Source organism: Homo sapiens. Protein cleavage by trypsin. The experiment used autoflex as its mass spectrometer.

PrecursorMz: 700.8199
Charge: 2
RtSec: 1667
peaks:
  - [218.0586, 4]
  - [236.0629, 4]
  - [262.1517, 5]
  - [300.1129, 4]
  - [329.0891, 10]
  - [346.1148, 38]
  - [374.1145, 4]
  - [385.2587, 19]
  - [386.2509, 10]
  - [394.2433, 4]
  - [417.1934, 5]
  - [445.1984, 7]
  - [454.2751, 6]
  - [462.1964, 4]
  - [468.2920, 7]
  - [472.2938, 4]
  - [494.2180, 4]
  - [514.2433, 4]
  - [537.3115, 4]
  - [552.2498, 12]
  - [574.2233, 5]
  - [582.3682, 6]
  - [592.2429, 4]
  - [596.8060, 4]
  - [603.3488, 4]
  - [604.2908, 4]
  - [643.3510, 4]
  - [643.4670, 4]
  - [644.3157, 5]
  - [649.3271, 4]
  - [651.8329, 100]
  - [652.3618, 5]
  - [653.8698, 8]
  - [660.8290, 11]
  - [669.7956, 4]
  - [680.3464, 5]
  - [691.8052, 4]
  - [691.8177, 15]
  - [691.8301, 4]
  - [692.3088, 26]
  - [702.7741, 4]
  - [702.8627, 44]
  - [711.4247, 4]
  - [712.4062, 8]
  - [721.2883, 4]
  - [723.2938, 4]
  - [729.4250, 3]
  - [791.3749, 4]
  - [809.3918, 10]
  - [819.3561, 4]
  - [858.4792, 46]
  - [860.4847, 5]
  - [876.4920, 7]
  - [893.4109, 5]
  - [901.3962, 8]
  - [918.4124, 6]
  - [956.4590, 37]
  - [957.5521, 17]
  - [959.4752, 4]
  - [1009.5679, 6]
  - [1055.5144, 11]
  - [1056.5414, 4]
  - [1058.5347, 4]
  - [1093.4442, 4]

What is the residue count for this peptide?
It contains 11 residues.

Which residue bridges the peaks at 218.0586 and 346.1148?
It works out to 128.0562, which fits glutamine (Q) (residue mass 128.0586).

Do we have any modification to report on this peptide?
Yes. Modification entry: carbamidomethylation on C1 and phosphorylation on S8.

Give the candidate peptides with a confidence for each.
- C(cam)GQVFEKS(ph)PLR [0.99]

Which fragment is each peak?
{"b2": 218.06, "b3-NH3": 329.09, "b3": 346.11, "y3": 385.26, "y4-H3PO4": 454.28, "y4": 552.25, "y5-H3PO4": 582.37, "parent-H3PO4(2+)": 651.83, "y5": 680.35, "parent-H2O(2+)": 691.82, "parent-NH3(2+)": 692.31, "y6-H3PO4": 711.42, "b6": 721.29, "y6-H2O": 791.37, "y6": 809.39, "y7-H3PO4": 858.48, "b8-H3PO4": 918.41, "y7": 956.46, "y8-H3PO4": 957.55, "y8": 1055.51}

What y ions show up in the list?
y3, y4, y5, y6, y7 and y8.

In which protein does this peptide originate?
Large ribosomal subunit protein eL20 (RPL18A, Q02543), residues 64 to 74.

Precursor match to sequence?
The calculated value is m/z 700.8232, and the resulting error is -4.8 ppm.